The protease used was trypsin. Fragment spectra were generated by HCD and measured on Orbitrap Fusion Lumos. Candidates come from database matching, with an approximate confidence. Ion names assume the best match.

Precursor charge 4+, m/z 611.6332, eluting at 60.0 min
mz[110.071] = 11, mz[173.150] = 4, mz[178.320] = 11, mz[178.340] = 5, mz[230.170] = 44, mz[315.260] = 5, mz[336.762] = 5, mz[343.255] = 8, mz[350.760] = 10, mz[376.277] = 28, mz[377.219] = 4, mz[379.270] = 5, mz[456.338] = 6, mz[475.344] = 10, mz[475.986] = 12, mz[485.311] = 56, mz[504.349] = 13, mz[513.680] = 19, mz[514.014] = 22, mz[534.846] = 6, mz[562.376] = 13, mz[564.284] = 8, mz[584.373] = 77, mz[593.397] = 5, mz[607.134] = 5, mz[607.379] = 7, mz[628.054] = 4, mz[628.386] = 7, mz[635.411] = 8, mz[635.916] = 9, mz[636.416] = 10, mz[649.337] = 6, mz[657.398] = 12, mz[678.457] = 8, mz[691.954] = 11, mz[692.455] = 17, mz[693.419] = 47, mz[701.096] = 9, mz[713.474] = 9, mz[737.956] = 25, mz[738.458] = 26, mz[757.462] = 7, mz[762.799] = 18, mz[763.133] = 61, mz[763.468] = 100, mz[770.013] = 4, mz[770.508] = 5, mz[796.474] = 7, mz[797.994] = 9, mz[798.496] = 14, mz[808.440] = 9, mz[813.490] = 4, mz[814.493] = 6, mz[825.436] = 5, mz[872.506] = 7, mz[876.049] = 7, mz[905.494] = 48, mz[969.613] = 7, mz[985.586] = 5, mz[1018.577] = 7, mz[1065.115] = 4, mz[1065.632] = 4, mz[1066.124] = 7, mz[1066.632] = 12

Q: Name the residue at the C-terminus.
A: K, lysine.

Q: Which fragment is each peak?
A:
230.170,whole tag
315.260,a1
343.255,b1
350.760,b2²⁺
376.277,y1
379.270,b3²⁺
475.344,y2
475.986,b7³⁺
485.311,b5²⁺
513.680,b8³⁺
514.014,b8³⁺ isotope
534.846,b6²⁺
562.376,y3
584.373,b10³⁺
607.134,precursor-H2O⁴⁺
607.379,precursor-NH3⁴⁺
628.054,b11³⁺
628.386,b11³⁺ isotope
693.419,y4
701.096,y13³⁺
713.474,b7²⁺
737.956,y9²⁺
738.458,y9²⁺ isotope
770.013,b8²⁺
770.508,b8²⁺ isotope
808.440,y5
872.506,y12²⁺
876.049,b10²⁺
905.494,y6
969.613,b5
1018.577,y7

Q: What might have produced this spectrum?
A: [+229.1629]-LK[+229.1629]GPDVK[+229.1629]LPDMSVK[+229.1629] - confident

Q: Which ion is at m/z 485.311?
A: For m/z 485.311, the assignment is b5²⁺: the first 5 residues (LKGPD), charge 2+.

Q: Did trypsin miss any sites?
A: It contains 2, located after K2 and K7.

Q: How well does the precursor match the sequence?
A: By calculation the m/z is 611.6337, which means an error of -0.7 ppm.

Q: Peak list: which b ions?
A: b1, b2, b3, b5, b6, b7, b8, b10 and b11.